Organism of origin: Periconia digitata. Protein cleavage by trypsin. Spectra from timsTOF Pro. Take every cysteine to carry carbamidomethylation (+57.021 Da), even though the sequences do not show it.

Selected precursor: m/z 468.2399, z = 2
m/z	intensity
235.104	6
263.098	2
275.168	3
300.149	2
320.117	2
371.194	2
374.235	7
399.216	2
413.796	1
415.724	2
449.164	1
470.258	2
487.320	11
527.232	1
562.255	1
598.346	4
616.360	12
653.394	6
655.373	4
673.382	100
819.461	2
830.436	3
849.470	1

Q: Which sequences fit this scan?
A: DFGELVAGK 99%

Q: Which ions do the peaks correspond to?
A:
235.104	a2
263.098	b2
275.168	y3
320.117	b3
374.235	y4
449.164	b4
487.320	y5
562.255	b5
598.346	y6-H2O
616.360	y6
655.373	y7-H2O
673.382	y7

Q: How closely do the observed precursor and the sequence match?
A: The calculated m/z comes out at 468.2453, for an error of -11.5 ppm.

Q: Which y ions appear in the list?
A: y3, y4, y5, y6 and y7.

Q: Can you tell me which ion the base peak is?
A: Ion: y7. m/z: 673.382. Corresponds to the last 7 residues (GELVAGK), charge 1+.

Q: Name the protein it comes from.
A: SCP2 domain-containing protein (PDIGIT_LOCUS12614, A0A9W4XSW8), residues 81 to 89.